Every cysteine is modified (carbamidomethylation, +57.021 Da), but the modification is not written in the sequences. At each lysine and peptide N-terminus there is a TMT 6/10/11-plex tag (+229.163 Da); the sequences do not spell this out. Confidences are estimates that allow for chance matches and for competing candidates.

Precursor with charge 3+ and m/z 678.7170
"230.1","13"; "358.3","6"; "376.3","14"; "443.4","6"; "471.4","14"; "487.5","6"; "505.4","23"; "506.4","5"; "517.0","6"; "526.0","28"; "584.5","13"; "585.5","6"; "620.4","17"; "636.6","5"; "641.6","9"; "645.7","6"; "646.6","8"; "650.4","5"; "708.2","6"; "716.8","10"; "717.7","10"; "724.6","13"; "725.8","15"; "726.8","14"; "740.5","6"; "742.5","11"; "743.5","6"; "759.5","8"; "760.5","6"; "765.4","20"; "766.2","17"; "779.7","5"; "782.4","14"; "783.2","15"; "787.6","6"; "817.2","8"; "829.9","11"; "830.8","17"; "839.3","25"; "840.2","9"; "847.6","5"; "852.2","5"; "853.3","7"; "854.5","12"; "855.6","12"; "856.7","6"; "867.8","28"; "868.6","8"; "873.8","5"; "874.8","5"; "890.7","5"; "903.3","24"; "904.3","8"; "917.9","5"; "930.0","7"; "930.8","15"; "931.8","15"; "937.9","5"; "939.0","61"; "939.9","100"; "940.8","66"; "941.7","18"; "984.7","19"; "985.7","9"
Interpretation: AGLLGTLEE(+14.02)MRDEK (prob. 75%); or AGLLGTLEEMR(+14.02)DEK (prob. 5%)
Neutral mass: 2033.129 Da
Labelled peaks (best match):
358.3: b2
376.3: y1
443.4: a3
471.4: b3
505.4: y2
506.4: y2 isotope
526.0: y6 2+
584.5: b4
585.5: b4 isotope
620.4: y3
641.6: b5
708.2: b11 2+
724.6: b6-H2O
725.8: y10 2+
742.5: b6
743.5: b6 isotope
759.5: y4-NH3
765.4: b12 2+
782.4: y11 2+
829.9: b13 2+ or y12-H2O 2+
839.3: y12 2+
867.8: y13 2+
984.7: b8
985.7: b8 isotope

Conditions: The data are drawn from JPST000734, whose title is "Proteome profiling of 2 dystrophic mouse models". The biological source of the sample is Mus musculus. Recorded for this sample: strain: C57BL/6 background; material: tibialis anterior muscle; health: mixed: healthy and Duchenne muscular dystrophy models; time: 80 weeks of age; multiplexed genotypes: wild type, mdx, mdx52 (3 mice each). The proteins had been digested by trypsin. Mass spectrometer: Q Exactive. Fragmentation method: CID. The fragment scans are low resolution (about ±0.5 m/z).